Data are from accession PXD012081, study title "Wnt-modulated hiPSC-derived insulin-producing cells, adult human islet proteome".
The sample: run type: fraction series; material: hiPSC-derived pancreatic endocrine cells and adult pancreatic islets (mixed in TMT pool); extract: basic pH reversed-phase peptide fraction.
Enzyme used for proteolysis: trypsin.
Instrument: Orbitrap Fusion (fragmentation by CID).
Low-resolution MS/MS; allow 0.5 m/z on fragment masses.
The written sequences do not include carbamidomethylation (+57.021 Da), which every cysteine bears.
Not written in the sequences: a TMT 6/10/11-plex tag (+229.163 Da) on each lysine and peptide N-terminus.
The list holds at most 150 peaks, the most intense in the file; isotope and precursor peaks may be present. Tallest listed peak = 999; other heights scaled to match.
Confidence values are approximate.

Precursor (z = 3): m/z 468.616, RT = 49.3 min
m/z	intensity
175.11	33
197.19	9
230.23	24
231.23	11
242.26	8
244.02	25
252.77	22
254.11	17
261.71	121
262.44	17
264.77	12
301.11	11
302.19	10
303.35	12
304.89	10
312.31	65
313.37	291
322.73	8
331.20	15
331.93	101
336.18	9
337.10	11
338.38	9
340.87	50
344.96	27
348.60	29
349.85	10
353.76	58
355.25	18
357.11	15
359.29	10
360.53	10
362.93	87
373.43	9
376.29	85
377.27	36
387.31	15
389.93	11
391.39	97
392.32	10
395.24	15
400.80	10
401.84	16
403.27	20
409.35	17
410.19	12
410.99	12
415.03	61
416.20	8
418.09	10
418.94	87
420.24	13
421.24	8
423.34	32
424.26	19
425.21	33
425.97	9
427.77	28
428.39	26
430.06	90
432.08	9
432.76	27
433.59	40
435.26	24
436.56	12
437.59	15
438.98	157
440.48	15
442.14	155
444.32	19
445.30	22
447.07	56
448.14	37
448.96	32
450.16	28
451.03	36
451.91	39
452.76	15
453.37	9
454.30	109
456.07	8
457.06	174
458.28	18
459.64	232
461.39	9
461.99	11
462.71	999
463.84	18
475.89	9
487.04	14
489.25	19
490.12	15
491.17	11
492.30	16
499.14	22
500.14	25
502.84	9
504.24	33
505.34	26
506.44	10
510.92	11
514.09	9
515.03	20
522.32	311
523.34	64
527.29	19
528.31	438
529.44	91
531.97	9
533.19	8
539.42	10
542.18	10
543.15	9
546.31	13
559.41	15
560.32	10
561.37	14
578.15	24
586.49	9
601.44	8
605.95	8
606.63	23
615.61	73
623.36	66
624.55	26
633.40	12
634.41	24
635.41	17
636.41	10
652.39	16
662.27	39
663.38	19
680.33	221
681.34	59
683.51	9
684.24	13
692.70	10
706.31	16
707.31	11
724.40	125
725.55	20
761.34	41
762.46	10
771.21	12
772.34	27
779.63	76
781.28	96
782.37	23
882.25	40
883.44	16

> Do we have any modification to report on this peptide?
No reportable modification.

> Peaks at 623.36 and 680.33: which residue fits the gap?
The match is glycine (G): gap 56.97, residue mass 57.02.

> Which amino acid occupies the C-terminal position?
Arginine, symbol R.

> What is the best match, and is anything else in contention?
ANLPVGTPIHR [firm, 99%]

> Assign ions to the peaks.
* 175.11 = y1
* 261.71 = y4^2
* 313.37 = b4^2
* 331.93 = y6-H2O^2
* 340.87 = y6^2
* 362.93 = b5^2
* 391.39 = b6^2
* 425.21 = y3
* 438.98 = y8^2
* 442.14 = b7^2
* 462.71 = precursor-H2O^3
* 522.32 = y4
* 523.34 = y4 isotope
* 528.31 = b3
* 529.44 = b3 isotope
* 623.36 = y5
* 624.55 = y5 isotope
* 680.33 = y6
* 681.34 = y6 isotope
* 724.40 = b5
* 725.55 = b5 isotope